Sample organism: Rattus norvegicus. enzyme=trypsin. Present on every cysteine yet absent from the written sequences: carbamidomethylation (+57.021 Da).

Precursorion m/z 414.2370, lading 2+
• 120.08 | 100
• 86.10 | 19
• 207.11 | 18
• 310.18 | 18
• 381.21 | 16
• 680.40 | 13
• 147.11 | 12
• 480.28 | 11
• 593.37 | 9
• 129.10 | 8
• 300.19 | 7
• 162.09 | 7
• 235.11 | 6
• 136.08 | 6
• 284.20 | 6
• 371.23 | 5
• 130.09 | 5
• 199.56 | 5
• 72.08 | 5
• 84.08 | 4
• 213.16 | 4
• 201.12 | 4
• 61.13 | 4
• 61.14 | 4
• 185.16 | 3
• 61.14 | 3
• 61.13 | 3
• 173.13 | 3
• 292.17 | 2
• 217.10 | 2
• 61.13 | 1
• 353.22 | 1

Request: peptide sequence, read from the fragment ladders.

In neutral form, the 2+ precursor at m/z 414.2370 has a mass of 826.459 Da.

y ions: C-terminus first, starting mass water plus a proton (19.018):
y1 147.11: +128.09 = K
y2 310.18: +163.07 = Y
y3 381.21: +71.03 = A
y4 480.28: +99.07 = V
y5 593.37: +113.09 = L/I
y6 680.40: +87.03 = S
From the final y ion to the full peptide (MH+): 147.07 = F

The peptide comes out as FSLVAYK, calculated mass 826.459 Da. The ladders do not distinguish L from I.

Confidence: 99%
Peak assignments: 72.08 (imm V), 84.08 (imm K-NH3), 86.10 (imm L/I), 120.08 (imm F), 129.10 (y1-H2O), 130.09 (y1-NH3), 136.08 (imm Y), 147.11 (y1), 173.13 (internal SL-CO), 185.16 (internal LV-CO), 201.12 (internal SL), 207.11 (a2), 213.16 (internal LV), 217.10 (b2-H2O), 235.11 (b2), 284.20 (internal LVA), 292.17 (y2-H2O), 300.19 (internal SLV), 310.18 (y2), 371.23 (internal SLVA), 381.21 (y3), 480.28 (y4), 593.37 (y5), 680.40 (y6)